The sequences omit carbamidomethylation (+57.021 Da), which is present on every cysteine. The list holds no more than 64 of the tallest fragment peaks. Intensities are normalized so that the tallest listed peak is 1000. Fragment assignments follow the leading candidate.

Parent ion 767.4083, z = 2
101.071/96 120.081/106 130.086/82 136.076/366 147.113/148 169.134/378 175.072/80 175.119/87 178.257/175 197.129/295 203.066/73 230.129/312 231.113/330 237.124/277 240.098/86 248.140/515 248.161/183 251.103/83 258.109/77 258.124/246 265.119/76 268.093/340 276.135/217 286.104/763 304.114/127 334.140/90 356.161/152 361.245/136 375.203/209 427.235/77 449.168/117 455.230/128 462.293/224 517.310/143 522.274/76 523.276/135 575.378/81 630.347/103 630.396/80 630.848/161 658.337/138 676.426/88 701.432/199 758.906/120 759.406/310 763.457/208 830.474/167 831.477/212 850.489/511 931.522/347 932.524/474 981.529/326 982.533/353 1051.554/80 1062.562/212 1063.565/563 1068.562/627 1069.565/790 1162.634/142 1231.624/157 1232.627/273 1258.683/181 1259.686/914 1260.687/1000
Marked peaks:
101.071,a1
120.081,imm F
175.119,y1
248.140,a2
258.124,b2-H2O
276.135,b2
356.161,b3-NH3
455.230,b4-NH3
517.310,y4
523.276,y9-NH3 2+
630.396,y5
701.432,y6
830.474,y7
931.522,y8
1062.562,y9
1258.683,y11
Likeliest peptide: QFPVMTEAITQIR (0.99)
Chemical formula: C68H112N18O20S
Bonds covered: 8 of 12
Protein match: Acyl-CoA dehydrogenase family member 10 (ACAD10, Q6JQN1)
Residues: 134-146

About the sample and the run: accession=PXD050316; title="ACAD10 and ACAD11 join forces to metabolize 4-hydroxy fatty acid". The sample was obtained from Homo sapiens. Conditions of this sample: material: cell lysate affinity pull-down; extract: anti-HA pull-down. Proteins were cut into peptides with trypsin. Peptides were fragmented with HCD and the spectra were recorded on Orbitrap Fusion Lumos.